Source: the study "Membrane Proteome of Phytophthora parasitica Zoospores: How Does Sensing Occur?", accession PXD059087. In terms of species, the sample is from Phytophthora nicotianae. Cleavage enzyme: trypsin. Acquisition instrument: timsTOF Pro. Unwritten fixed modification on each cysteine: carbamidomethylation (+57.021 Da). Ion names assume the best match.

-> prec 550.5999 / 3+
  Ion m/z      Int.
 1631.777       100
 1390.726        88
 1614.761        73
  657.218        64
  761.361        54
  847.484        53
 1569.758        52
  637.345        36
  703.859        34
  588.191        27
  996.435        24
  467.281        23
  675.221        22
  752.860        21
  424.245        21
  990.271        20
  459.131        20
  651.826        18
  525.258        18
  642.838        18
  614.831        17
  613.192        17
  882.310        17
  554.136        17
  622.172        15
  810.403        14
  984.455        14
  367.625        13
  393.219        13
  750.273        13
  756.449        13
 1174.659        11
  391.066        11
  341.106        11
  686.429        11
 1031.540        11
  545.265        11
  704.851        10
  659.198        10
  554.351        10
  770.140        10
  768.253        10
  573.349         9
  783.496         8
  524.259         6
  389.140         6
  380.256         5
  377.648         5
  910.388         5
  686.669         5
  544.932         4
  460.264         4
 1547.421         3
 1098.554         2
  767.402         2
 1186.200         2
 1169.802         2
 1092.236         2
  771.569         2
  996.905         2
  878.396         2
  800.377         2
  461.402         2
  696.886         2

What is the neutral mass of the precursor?
Mass (neutral) 1648.778 Da, computed as (m/z − 1.00728) × 3.

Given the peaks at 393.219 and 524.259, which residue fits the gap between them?
Delta = 131.040; match: methionine (M) (residue mass 131.040).

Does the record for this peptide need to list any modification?
Yes, the peptide is modified: oxidation on M13.

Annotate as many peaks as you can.
393.219 is y3, 424.245 is y7++, 460.264 is y4-CH4SO, 524.259 is y4, 544.932 is parent-NH3+++, 573.349 is y5-CH4SO, 588.191 is b5, 637.345 is y5, 657.218 is b6-H2O, 675.221 is b6, 686.429 is y6-CH4SO, 703.859 is y12++, 752.860 is y13-NH3++, 847.484 is y7, 996.435 is b9-NH3

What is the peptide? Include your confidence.
QDNDDSKPLLMVM(+15.99)K
Certainty: near certain

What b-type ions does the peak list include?
b5 and b6.

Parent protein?
Cation-transporting P-type ATPase N-terminal domain-containing protein (L916_05273, W2JFA5), residues 528 to 541 (not unique: other genes encoding it, 2).

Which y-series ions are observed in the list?
y3, y4, y5, y7 and y12.

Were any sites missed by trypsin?
Zero.